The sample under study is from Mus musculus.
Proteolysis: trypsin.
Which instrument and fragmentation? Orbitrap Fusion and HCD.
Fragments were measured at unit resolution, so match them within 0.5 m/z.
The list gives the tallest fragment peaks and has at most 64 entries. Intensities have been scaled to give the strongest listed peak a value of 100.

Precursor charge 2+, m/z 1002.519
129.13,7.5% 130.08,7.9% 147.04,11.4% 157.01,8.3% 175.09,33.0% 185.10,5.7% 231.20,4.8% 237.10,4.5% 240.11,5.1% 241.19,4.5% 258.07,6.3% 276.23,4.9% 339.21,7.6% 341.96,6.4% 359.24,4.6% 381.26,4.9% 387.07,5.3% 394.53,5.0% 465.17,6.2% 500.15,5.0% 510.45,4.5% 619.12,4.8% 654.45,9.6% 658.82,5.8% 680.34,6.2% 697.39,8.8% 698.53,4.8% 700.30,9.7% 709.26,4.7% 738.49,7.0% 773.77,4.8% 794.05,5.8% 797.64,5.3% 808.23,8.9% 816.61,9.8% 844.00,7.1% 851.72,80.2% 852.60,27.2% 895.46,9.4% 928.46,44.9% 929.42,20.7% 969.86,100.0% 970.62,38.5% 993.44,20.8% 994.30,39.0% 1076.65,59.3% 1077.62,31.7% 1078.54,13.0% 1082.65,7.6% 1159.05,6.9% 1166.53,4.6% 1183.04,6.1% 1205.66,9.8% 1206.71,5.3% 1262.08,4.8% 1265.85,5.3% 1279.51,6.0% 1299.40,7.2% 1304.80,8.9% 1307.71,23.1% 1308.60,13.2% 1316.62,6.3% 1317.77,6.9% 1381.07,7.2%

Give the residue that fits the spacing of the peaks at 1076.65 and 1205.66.
A difference of 129.01 is observed; it matches glutamate (E), residue mass 129.04.

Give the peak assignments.
175.09 (y1); 359.24 (y3); 697.39 (y7); 1076.65 (y12); 1205.66 (y13); 1304.80 (y14); 808.23 (y17++); 851.72 (y18++); 700.30 (b6); 928.46 (b8); 1082.65 (b10); 1307.71 (b13); 654.45 (b13++); 157.01 (y1-H2O); 680.34 (y7-NH3); 993.44 (precursor-H2O++); 698.53 (y7 isotope); 929.42 (b8 isotope); 1077.62 (y12 isotope); 1206.71 (y13 isotope); 1308.60 (b13 isotope)

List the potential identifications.
[+42.0106]-MESGPRVEPGPGAPAAVLAR
Conf.: very strong

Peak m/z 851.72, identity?
The signal at m/z 851.72 corresponds to y18++, namely the last 18 residues (SGPRVEPGPGAPAAVLAR), charge 2+.

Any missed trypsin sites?
1 missed, following R6.